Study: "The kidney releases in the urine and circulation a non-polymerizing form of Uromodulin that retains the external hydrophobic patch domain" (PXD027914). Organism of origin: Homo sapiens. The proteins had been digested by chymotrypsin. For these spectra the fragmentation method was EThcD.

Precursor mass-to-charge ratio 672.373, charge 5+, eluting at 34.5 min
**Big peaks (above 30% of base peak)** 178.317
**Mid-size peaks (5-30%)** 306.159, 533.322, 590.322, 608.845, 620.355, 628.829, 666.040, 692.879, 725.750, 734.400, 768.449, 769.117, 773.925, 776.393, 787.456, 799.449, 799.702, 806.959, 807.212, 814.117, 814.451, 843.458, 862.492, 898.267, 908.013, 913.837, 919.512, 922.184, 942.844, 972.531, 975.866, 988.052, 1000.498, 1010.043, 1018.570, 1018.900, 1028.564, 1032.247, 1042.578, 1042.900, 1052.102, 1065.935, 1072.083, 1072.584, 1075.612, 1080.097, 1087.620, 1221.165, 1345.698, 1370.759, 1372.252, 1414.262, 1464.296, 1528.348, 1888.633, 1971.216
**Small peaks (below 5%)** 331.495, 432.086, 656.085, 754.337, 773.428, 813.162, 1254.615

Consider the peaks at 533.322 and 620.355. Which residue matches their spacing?
Gap of 87.033 observed, consistent with residue mass 87.032 for serine (S).

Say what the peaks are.
1080.097 [y(19)(2+)]; 1000.498 [z(8)]; 628.829 [z(11)(2+)]; 692.879 [z(12)(2+)]; 843.458 [z(15)(2+)]; 1028.564 [z(18)(2+)]; 1072.083 [z(19)(2+)]; 814.117 [z(22)(3+)]; 913.837 [z(25)(3+)]; 942.844 [z(26)(3+)]; 975.866 [z(27)(3+)]; 1018.570 [z(28)(3+)]; 306.159 [c(2)]; 533.322 [c(4)]; 620.355 [c(5)]; 734.400 [c(6)]; 862.492 [c(7)]; 919.512 [c(8)]; 608.845 [c(11)(2+)]; 773.428 [c(14)(2+)]; 988.052 [c(18)(2+)]; 1052.102 [c(19)(2+)]; 1087.620 [c(20)(2+)]; 1032.247 [c(28)(3+)]; 776.393 [z(6)+1]; 773.925 [c(14)(2+) M+1]; 814.451 [z(22)(3+) M+1]; 1018.900 [z(28)(3+) M+1]; 1072.584 [z(19)(2+) M+1]

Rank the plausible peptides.
#1 KC(+57.02)KVSNKGLPSSIEKTISKAKGQPREPQVY: 99%

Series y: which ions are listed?
y19.